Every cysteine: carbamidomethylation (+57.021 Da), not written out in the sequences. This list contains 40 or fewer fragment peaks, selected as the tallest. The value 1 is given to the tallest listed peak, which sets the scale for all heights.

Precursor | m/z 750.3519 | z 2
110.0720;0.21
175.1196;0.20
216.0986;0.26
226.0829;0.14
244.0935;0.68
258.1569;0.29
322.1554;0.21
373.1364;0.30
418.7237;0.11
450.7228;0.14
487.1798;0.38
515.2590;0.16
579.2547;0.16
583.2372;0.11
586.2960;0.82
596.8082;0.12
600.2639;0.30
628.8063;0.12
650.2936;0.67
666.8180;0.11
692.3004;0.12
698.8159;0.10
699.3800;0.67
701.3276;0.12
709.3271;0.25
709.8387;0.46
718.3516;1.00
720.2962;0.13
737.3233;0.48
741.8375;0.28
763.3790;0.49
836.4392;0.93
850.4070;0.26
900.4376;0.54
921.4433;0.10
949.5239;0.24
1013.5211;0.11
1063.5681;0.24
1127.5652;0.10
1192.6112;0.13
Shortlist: {"NEENLHIAQEM(ox)R": 0.99}
PTMs: oxidation on M11; Monoisotopic mass: 1498.6834 Da; Explained intensity: 93%; Bond coverage: 9 of 11; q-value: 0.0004
Peak assignments:
- 110.0720: H immonium
- 175.1196: y1
- 216.0986: a2
- 226.0829: b2-18
- 244.0935: b2
- 258.1569: y2-64
- 322.1554: y2
- 373.1364: b3
- 418.7237: y7-64^2
- 450.7228: y7^2
- 487.1798: b4
- 515.2590: y4-64
- 579.2547: y4
- 583.2372: b5-17
- 586.2960: y5-64
- 596.8082: y10-64^2
- 600.2639: b5
- 628.8063: y10^2
- 650.2936: y5
- 699.3800: y6-64
- 709.3271: a6
- 718.3516: prec-64^2
- 720.2962: b6-17
- 737.3233: b6
- 741.8375: prec-17^2
- 763.3790: y6
- 836.4392: y7-64
- 850.4070: b7
- 900.4376: y7
- 921.4433: b8
- 949.5239: y8-64
- 1013.5211: y8
- 1063.5681: y9-64
- 1127.5652: y9
- 1192.6112: y10-64

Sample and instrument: Organism of origin: Methanococcus maripaludis. The study asks which genes and proteins of the methanogenic archaeon Methanococcus maripaludis respond to selenium supply. Five replicate cultures grown with selenite (culture 0) were serially passaged eight times in selenium-free medium (cultures 1 to 8), and the proteome and transcriptome of selenium-adequate and selenium-depleted cells were compared. Selenium sources and putative transporter mutants were further tested with a reporter strain. The sample: strain: JJ (DSM 2067); genome: CP026606; material: cells; medium: McSe medium. For digestion, trypsin was used. Acquisition details: instrument Q Exactive, fragmentation HCD.